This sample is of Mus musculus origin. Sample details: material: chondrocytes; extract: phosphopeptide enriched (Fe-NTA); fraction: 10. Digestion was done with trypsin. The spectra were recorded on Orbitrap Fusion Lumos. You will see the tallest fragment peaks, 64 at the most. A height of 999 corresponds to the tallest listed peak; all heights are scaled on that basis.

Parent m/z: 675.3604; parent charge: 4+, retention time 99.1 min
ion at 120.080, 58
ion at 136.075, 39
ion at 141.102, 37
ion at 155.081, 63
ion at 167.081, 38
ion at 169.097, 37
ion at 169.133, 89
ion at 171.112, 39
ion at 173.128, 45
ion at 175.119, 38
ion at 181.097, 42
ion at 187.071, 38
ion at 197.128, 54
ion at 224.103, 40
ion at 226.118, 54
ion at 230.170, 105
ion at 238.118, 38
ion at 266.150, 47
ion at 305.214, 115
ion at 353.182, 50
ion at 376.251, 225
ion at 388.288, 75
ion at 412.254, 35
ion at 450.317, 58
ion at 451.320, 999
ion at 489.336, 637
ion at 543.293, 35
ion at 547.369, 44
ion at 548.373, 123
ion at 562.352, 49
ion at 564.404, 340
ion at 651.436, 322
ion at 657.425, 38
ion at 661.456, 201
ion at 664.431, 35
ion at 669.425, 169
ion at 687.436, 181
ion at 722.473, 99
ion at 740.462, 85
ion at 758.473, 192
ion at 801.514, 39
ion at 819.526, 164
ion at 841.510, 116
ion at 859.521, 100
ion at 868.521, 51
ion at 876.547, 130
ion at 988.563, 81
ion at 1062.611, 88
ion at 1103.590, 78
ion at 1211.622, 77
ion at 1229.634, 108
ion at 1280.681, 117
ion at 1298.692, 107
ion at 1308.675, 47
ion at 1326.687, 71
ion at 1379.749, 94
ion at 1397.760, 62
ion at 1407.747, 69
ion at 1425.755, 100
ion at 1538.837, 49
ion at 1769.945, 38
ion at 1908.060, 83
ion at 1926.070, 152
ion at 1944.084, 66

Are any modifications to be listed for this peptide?
The answer is yes: a TMTpro tag on the N-terminus, phosphorylation on S10 and a TMTpro tag on K21.

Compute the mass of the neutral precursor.
It comes to 2697.412 Da, via (m/z − 1.00728) × 4.

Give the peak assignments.
451.320 -> y1 +K[TMTpro] | 564.404 -> y2 +L | 651.436 -> y3 +S | 722.473 -> y4 +A | 819.526 -> y5 +P | 876.547 -> y6 +G | 1062.611 -> y8 +GE | 376.251 -> b1 +[TMTpro]-A | 489.336 -> b2 +L | 687.436 -> b4 +PT | 758.473 -> b5 +A | 859.521 -> b6 +T | 988.563 -> b7 +E | 1103.590 -> b8 +D | 801.514 -> y5-H2O | 669.425 -> b4-H2O | 740.462 -> b5-H2O | 841.510 -> b6-H2O | 1229.634 -> b10-H3PO4 | 1326.687 -> b11-H3PO4 | 1425.755 -> b12-H3PO4 | 141.102 -> int(PA-CO) | 155.081 -> int(GP) | 169.097 -> int(PA) | 169.133 -> int(PV-CO) | 171.112 -> int(LG) | 187.071 -> int(GE) | 197.128 -> int(PV) | 226.118 -> int(GPA) | 305.214 -> cleaved tag

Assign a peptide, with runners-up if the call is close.
[TMTpro]-ALPTATEDGS[Phospho]PVLGEGPASLK[TMTpro]
Probability: 0.99

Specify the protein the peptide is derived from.
Adhesion G protein-coupled receptor A2 (Adgra2, Q91ZV8), residues 1095 to 1115.